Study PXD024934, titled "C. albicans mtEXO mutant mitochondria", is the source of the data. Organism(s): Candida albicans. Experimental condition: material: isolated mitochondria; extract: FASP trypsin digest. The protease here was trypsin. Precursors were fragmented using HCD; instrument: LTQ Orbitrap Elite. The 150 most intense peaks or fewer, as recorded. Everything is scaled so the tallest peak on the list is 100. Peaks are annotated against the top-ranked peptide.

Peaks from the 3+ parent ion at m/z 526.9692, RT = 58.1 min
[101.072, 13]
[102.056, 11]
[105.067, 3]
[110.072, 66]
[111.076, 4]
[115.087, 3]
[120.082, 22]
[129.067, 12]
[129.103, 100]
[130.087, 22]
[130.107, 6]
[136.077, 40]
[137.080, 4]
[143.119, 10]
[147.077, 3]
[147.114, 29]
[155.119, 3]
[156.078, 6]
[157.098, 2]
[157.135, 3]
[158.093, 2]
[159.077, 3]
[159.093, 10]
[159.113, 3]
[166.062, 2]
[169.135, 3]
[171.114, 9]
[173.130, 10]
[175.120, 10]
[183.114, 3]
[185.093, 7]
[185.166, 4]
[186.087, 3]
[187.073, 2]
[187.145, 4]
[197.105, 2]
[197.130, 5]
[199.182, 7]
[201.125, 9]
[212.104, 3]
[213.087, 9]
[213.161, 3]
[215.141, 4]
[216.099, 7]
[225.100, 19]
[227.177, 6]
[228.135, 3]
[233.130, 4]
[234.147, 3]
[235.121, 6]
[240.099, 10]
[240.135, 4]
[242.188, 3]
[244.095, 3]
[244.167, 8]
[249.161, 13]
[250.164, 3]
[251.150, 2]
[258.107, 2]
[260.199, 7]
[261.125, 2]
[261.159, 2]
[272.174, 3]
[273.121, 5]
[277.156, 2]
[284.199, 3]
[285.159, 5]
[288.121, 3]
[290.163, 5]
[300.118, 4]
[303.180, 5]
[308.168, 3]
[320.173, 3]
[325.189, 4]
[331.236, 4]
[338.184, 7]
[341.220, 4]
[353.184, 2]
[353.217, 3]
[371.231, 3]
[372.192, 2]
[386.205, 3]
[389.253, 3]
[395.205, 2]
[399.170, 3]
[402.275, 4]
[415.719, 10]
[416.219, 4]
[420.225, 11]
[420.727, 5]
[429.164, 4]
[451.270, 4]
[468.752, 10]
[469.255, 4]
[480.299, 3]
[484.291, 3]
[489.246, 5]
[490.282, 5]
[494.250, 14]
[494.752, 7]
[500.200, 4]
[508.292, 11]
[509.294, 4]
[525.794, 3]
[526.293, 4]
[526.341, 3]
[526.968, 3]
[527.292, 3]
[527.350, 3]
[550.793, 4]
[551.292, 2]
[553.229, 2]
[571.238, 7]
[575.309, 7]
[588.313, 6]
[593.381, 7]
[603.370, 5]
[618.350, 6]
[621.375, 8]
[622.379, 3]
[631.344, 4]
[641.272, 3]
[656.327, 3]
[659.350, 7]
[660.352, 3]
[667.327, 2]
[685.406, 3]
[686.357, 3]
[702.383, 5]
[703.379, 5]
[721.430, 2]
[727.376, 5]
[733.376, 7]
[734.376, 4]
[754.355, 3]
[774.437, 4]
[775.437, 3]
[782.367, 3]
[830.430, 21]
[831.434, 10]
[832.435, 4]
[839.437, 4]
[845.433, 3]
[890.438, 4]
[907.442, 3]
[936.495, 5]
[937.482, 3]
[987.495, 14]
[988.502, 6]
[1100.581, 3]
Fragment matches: y1 +K 147.114, y2 +L 260.199, y3 +A 331.236, y4 +A 402.275, y6 +SE 618.350, y7 +D 733.376, y8 +P 830.430, y8^2+ 415.719, b2 +HS 225.100, b3 +L 338.184, b4 +L 451.270, b5 +G 508.292, b6 +L 621.375, y1-18 129.103, y1-17 130.087, y2-18 242.188, b3-18 320.173, b5-18 490.282, b6-18 603.370, a2 197.105, a5 480.299, a6 593.381, parent^3+ 526.968, int(LLG) 284.199, int(SEA) 288.121, int(PDS) 300.118, int(SLLG) 371.231, int(PDSE) 429.164, int(PDSEA) 500.200, int(PDSEAA) 571.238, imm. E 102.056, imm. H 110.072, imm. H M+1 111.076, y1-18 M+1 130.107, y8^2+ M+1 416.219, b5 M+1 509.294, b6 M+1 622.379, y7 M+1 734.376, y8 M+1 831.434, y8 M+2 832.435
Proposed peptide: HSLLGLKPDSEAALK
Match confidence: confident
Formula: C70H119N19O22 | Monoisotopic mass: 1577.8777 Da | Error: +5.1 ppm | Matched intensity: 43% | Bond coverage: 12 of 14 | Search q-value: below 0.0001 | Species: Candida albicans | Precursor neutral mass: 1577.886 Da